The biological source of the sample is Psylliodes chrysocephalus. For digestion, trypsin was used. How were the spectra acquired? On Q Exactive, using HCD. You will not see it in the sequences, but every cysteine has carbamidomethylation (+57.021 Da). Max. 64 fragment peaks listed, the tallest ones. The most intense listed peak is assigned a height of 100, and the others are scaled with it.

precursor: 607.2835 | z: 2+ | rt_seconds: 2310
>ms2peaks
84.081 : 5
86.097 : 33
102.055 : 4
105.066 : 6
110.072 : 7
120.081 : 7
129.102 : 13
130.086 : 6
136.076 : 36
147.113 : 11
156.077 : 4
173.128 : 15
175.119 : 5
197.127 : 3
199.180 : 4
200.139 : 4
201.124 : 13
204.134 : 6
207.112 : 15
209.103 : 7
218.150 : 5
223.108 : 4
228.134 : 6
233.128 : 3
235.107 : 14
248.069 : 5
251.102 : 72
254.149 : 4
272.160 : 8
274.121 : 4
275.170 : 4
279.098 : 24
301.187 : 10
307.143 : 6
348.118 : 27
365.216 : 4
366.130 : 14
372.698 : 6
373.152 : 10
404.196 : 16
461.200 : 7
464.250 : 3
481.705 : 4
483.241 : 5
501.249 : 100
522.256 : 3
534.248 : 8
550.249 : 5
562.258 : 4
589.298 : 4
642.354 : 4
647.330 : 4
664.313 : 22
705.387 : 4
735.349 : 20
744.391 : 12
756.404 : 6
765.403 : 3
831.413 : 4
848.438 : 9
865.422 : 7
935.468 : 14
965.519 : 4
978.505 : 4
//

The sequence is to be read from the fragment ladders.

With a charge of 2+, the precursor at m/z 607.2835 amounts to 1212.552 Da as a neutral molecule.

y series | from C-terminus | start H2O + H+ (19.018):
y1 147.113: +128.095 = K
y2 307.143: +160.030 = C(+57.02)
y3 404.196: +97.053 = P
y4 501.249: +97.053 = P
y5 664.313: +163.064 = Y
y6 735.349: +71.036 = A
y7 848.438: +113.089 = L/I
y8 935.468: +87.030 = S
From: last y ion; to: whole peptide (MH+); difference: 278.09 = a gap (could be D + Y, or F + M, or M + M(+15.99), in either order)

b series, N-terminal residue first, counted from a proton (1.007):
b2 279.098: +278.091 = a gap (could be D + Y, or F + M, or M + M(+15.99), in either order)
b3 366.130: +87.032 = S
b5 550.249: +184.119 = a gap (could be A + L/I, in either order)

Reading, N- to C-terminus: [278.091 Da]SLAYPPCK (unresolved stretches are given as masses). Any L could be I.

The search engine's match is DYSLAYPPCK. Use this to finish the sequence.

DY accounts for the 278.091 gap (calc. 278.090).
The peptide's calculated mass is 1212.549 Da.

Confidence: 99%
Ions assigned: 147.113 [y1], 307.143 [y2], 404.196 [y3], 501.249 [y4], 664.313 [y5], 735.349 [y6], 848.438 [y7], 935.468 [y8], 279.098 [b2], 366.130 [b3], 550.249 [b5], 129.102 [y1-H2O], 130.086 [y1-NH3], 483.241 [y4-H2O], 831.413 [y7-NH3], 348.118 [b3-H2O], 461.200 [b4-H2O], 251.102 [a2], 522.256 [a5], 173.128 [int(SL-CO)], 201.124 [int(SL)], 207.112 [int(AY-CO)], 235.107 [int(AY)], 254.149 [int(SLA-H2O)], 272.160 [int(SLA)], 84.081 [imm(K-NH3)], 86.097 [imm(L/I)], 136.076 [imm(Y)]